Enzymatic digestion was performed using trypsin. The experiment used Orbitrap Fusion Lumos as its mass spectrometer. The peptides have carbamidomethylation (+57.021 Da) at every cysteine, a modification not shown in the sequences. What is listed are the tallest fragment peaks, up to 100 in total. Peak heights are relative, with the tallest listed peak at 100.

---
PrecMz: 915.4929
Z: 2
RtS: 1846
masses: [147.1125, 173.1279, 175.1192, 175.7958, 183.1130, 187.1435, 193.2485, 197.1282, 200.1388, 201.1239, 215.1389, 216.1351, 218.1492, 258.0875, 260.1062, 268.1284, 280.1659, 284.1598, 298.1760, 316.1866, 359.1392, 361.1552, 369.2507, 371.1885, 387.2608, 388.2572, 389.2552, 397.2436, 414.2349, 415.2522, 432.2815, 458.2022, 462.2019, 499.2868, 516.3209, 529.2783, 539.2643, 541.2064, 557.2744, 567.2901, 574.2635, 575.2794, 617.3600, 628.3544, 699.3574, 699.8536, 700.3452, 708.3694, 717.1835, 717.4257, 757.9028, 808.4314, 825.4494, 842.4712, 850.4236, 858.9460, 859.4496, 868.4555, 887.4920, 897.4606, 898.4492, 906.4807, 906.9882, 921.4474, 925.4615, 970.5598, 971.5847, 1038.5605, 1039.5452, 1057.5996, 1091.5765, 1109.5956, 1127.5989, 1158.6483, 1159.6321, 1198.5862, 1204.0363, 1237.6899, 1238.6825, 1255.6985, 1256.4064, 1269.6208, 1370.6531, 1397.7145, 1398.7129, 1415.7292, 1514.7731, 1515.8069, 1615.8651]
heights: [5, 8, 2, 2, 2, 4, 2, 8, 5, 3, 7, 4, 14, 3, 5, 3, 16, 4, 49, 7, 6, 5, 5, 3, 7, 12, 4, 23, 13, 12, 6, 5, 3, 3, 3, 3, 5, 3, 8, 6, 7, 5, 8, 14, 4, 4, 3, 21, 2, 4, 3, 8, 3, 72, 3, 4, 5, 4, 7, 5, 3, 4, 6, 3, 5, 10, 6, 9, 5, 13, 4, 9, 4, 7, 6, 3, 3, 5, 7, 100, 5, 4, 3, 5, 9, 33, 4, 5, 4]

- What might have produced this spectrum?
  LTTVCPTSKPQTQGLAK (very high, 99%)

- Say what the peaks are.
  {"y1": 147.1125, "y2": 218.1492, "y4": 388.2572, "y6": 617.3600, "y8": 842.4712, "y9": 970.5598, "y10": 1057.5996, "y11": 1158.6483, "y12": 1255.6985, "y12^2": 628.3544, "y13": 1415.7292, "y13^2": 708.3694, "y14^2": 757.9028, "y15^2": 808.4314, "y16^2": 858.9460, "b2": 215.1389, "b3": 316.1866, "b4": 415.2522, "b5": 575.2794, "y2-H2O": 200.1388, "y2-NH3": 201.1239, "y5-NH3": 499.2868, "y8-NH3": 825.4494, "y12-H2O": 1237.6899, "y12-NH3": 1238.6825, "y13-H2O": 1397.7145, "y13-NH3": 1398.7129, "y13-H2O^2": 699.3574, "y13-NH3^2": 699.8536, "b2-H2O": 197.1282, "b3-H2O": 298.1760, "b4-H2O": 397.2436, "b5-H2O": 557.2744, "a2": 187.1435, "a4": 387.2608, "prec-H2O^2": 906.4807, "prec-NH3^2": 906.9882, "internal SK": 216.1351, "internal VC": 260.1062, "internal CPT": 359.1392, "internal TVC": 361.1552, "internal PTSK": 414.2349, "internal TTVC": 462.2019, "y16^2+i": 859.4496}

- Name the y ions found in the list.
  y1, y2, y4, y6, y8, y9, y10, y11, y12, y13, y14, y15 and y16.

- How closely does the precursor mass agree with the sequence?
  The calculated m/z comes out at 915.4931, for an error of -0.2 ppm.